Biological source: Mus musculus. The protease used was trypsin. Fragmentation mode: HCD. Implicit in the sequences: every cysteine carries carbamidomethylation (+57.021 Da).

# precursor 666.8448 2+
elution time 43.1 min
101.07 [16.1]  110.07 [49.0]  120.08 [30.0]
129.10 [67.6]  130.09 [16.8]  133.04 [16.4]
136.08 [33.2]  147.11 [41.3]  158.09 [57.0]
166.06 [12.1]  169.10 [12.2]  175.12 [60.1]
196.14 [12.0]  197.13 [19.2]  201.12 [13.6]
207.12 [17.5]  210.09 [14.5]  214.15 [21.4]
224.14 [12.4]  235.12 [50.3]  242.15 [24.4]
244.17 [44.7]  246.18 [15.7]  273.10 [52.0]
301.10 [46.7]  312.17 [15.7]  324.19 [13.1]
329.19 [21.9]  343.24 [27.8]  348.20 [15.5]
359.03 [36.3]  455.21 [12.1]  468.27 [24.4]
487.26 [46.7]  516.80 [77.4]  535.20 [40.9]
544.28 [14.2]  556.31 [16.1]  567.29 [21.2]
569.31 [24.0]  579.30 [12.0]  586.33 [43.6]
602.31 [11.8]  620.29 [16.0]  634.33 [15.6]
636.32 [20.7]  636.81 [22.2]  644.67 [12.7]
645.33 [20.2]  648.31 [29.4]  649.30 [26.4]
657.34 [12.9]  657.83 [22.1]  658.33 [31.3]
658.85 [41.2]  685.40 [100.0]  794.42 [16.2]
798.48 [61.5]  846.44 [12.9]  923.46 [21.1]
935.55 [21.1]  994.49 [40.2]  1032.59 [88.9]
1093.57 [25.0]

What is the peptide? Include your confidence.
1) [+26.0157]-NCPHIVVGTPGR [0.90]

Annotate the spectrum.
{"175.12": "y1", "329.19": "y3", "487.26": "y5", "586.33": "y6", "685.40": "y7", "798.48": "y8", "935.55": "y9", "468.27": "y9^2", "1032.59": "y10", "516.80": "y10^2", "301.10": "b2", "535.20": "b4", "846.44": "b7", "158.09": "y1-NH3", "312.17": "y3-NH3", "273.10": "a2", "658.33": "precursor-NH3^2", "207.12": "int(PH-CO)", "235.12": "int(PH)", "110.07": "imm(H)", "133.04": "imm(C(cam))"}